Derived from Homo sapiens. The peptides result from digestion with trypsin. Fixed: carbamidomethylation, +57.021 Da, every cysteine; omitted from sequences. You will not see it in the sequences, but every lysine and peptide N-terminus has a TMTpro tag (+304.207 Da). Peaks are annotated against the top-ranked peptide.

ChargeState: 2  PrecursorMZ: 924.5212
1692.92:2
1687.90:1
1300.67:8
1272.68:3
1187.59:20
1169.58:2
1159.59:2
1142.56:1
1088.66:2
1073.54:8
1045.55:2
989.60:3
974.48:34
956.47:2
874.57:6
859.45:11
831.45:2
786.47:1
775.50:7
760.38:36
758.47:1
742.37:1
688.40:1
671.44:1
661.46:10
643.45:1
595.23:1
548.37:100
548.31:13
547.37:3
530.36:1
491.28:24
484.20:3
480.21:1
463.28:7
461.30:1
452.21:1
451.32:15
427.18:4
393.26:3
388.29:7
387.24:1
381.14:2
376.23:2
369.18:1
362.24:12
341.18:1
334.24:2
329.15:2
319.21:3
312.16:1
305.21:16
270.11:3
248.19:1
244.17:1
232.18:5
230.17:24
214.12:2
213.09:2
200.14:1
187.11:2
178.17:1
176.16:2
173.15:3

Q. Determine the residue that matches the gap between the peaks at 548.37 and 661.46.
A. A residue mass of 113.08, that of leucine or isoleucine (L/I), matches the observed gap of 113.09.

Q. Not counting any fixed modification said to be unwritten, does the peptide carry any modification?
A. No modifications to list.

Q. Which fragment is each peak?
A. 548.37 = y2, 760.38 = b5, 974.48 = b7, 491.28 = b2, 1187.59 = b9, 305.21 = tag ion, 451.32 = y1, 362.24 = b1, 859.45 = b6, 661.46 = y3, 1300.67 = b10, 1073.54 = b8, 463.28 = a2, 775.50 = y4, 874.57 = y5, 427.18 = internal PDVD, 270.11 = internal GPD, 989.60 = y6, 1272.68 = a10, 1159.59 = a9, 329.15 = internal DVN, 213.09 = internal PD, 956.47 = b7-H2O, 831.45 = a6, 1088.66 = y7, 1045.55 = a8, 214.12 = internal VN, 334.24 = a1, 1169.58 = b9-H2O, 742.37 = b5-H2O, 530.36 = y2-H2O, 312.16 = internal PDV, 643.45 = y3-H2O, 758.47 = y4-NH3, 369.18 = internal GPDV

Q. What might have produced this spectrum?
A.
  GEGPDVDVNLPK 0.99

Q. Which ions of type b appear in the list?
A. b1, b2, b5, b6, b7, b8, b9 and b10.